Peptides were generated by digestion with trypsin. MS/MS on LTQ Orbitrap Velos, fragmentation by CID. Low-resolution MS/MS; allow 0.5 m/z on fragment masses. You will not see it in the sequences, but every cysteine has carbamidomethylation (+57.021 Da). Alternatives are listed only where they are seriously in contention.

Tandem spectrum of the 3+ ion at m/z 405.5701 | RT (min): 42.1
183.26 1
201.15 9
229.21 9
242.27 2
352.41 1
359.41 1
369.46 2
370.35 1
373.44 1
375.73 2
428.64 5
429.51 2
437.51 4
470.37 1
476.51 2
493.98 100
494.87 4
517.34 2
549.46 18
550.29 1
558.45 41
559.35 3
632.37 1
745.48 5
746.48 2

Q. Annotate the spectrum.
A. 632.37: y5; 745.48: y6; 437.51: y7(2+); 493.98: y8(2+); 558.45: y9(2+); 229.21: b2; 549.46: y9-H2O(2+); 201.15: a2; 746.48: y6 13C

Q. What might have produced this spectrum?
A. VEIQLDKIEK, probability 0.99